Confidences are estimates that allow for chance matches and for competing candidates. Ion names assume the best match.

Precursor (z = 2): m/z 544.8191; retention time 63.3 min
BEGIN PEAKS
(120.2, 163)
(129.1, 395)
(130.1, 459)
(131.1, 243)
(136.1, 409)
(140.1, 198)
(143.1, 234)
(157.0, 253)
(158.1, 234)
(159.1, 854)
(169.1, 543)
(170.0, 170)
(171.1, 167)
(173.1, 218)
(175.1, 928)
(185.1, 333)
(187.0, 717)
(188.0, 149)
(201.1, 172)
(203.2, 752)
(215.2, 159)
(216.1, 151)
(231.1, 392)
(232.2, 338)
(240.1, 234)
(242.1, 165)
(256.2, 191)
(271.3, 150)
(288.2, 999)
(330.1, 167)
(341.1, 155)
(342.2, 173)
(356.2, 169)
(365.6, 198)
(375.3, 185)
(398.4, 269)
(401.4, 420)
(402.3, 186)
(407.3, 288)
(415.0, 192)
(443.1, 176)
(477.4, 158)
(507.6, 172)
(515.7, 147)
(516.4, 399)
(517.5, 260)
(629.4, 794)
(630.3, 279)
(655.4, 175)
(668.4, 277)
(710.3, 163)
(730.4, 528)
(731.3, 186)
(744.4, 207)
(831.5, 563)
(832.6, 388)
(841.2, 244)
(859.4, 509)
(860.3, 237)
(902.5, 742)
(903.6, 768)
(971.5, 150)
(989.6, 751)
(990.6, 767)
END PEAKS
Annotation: 175.1 is y1 +R, 288.2 is y2 +L, 401.4 is y3 +L, 516.4 is y4 +D, 629.4 is y5 +L, 730.4 is y6 +T, 831.5 is y7 +T, 902.5 is y8 +A, 989.6 is y9 +S, 187.0 is b2 +VS, 157.0 is y1-H2O, 971.5 is y9-H2O, 169.1 is b2-H2O, 240.1 is b3-H2O, 159.1 is a2, 630.3 is y5 isotope, 731.3 is y6 isotope, 832.6 is y7 isotope
Hits: {"VSATTLDLLR": "firm"}
Chemical formula: C47H85N13O16 | Theoretical neutral mass: 1087.6237 Da | Precursor mass error: -0.1 ppm | Explained intensity: 45% | Cleavages seen: 9 of 9 | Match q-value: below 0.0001 | Species: Mycolicibacterium smegmatis | Neutral mass: 1087.624 Da | Order not shown by the fragments: none

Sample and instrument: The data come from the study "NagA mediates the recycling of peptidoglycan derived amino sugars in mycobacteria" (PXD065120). Material from Mycolicibacterium smegmatis was analysed. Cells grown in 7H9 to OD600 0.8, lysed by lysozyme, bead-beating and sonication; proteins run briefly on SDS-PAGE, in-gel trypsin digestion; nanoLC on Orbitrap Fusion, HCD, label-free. Experimental condition: material: whole cells; medium: Middlebrook 7H9; time: mid-exponential phase (OD600 0.8); genotype: nagA deletion mutant. The protease used was trypsin. For these measurements the instrument was Orbitrap Fusion. MS2 resolution: low (0.5 m/z tolerance).